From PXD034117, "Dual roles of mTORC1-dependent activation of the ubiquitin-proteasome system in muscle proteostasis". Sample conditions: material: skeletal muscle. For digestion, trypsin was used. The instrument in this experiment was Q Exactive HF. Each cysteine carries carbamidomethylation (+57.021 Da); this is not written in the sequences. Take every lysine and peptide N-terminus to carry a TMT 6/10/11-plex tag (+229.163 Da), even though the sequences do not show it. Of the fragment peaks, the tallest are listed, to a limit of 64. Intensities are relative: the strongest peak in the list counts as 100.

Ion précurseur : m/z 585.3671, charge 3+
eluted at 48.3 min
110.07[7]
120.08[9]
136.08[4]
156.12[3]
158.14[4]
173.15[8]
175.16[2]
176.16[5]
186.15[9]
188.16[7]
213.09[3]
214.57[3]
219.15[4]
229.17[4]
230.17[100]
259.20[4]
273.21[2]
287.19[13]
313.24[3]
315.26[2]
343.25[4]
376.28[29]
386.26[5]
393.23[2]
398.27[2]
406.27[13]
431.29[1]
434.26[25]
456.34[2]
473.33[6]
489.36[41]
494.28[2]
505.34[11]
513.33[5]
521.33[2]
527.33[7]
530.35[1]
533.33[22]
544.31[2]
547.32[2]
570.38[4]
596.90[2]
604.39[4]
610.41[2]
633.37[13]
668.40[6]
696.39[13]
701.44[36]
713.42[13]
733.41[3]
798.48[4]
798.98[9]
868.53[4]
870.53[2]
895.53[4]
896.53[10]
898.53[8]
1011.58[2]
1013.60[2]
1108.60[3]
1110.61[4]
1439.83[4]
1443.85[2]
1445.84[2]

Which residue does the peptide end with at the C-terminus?
K, that is, lysine.

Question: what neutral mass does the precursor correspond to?
From (m/z − 1.00728) × 3 we get 1753.079 Da.

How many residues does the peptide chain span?
It contains 9 residues.

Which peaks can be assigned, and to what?
* 120.08 = imm(F)
* 136.08 = imm(Y)
* 213.09 = int. PD
* 230.17 = whole tag
* 259.20 = a1
* 287.19 = b1
* 376.28 = y1
* 406.27 = a2
* 434.26 = b2
* 489.36 = y2
* 505.34 = a3
* 521.33 = int. YK
* 527.33 = b5^2+
* 533.33 = b3
* 604.39 = y3
* 633.37 = b7^2+
* 668.40 = a4
* 696.39 = b4
* 701.44 = y4
* 733.41 = int. YKPD

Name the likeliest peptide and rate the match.
GFVYKPDLK
Match probability: 0.99
Other contenders: none

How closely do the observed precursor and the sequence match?
m/z (calc) = 585.3655; error = +2.7 ppm.